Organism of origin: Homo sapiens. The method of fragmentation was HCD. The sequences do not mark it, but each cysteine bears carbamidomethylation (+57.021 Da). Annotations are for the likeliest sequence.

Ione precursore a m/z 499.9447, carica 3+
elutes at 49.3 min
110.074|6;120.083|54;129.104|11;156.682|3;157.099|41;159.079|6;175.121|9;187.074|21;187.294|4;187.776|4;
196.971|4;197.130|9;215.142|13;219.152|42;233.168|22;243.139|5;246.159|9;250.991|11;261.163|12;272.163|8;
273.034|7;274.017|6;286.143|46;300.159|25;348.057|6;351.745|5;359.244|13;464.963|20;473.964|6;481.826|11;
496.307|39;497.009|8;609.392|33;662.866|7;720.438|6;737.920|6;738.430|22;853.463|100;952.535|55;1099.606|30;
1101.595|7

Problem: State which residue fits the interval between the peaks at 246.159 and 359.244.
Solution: The observed gap, 113.085, agrees with the residue mass of leucine or isoleucine (L/I), 113.084.

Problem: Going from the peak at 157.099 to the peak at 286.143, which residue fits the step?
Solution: The residue matching the gap of 129.044 is glutamate (E), residue mass 129.043.

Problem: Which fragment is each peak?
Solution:
110.074 Imm-H
120.083 Imm-F
129.104 a2
157.099 b2
159.079 int GE-CO
175.121 y1
187.074 int GE
215.142 int EI-CO
233.168 int IF-CO
243.139 int EI
246.159 y2
261.163 int IF
286.143 b3
300.159 int GEI
359.244 y3
496.307 y4
609.392 y5
662.866 y11-NH3++
738.430 y6
853.463 y7
952.535 y8
1099.606 y9

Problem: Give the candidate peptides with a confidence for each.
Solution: VGEIFVDELHLAR [0.99]

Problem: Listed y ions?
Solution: y1, y2, y3, y4, y5, y6, y7, y8 and y9.

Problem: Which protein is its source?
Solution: Netrin-G1 (NTNG1, Q9Y2I2), residues 271 to 283.